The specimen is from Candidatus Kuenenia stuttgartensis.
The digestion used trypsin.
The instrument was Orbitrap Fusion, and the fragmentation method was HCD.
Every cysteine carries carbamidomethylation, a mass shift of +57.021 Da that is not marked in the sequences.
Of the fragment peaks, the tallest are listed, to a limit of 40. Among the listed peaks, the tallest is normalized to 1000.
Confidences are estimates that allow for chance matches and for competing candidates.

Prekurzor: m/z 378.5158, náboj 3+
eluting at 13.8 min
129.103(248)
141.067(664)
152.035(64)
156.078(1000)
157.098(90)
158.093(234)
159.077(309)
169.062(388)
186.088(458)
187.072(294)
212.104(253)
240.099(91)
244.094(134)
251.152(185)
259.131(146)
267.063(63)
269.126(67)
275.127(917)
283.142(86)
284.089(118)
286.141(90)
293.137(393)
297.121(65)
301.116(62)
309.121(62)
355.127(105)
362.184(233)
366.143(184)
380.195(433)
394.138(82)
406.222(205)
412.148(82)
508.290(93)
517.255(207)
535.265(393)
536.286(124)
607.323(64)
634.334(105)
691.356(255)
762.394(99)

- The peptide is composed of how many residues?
  Length: 11 residues.

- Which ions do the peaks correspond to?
  * 129.10 = int(GV-CO)
* 156.08 = y1
* 157.10 = int(GV)
* 158.09 = a2
* 159.08 = int(AD-CO)
* 169.06 = b2-NH3
* 186.09 = b2
* 187.07 = int(AD)
* 240.10 = b3-NH3
* 244.09 = int(DAG)
* 251.15 = int(IH)
* 259.13 = y4-H2O(2+)
* 275.13 = y2-H2O
* 286.14 = int(GVE)
* 293.14 = y2
* 301.12 = int(NAD)
* 355.13 = b4-NH3
* 362.18 = int(EIH-H2O)
* 380.20 = int(EIH)
* 406.22 = y3
* 517.26 = y4-H2O
* 535.27 = y4
* 634.33 = y5
* 691.36 = y6
* 762.39 = y7

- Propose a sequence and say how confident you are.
  ANADAGVEIHH (99%)

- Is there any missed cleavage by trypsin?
  Missed cleavages: none.

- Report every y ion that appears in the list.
  y1, y2, y3, y4, y5, y6 and y7.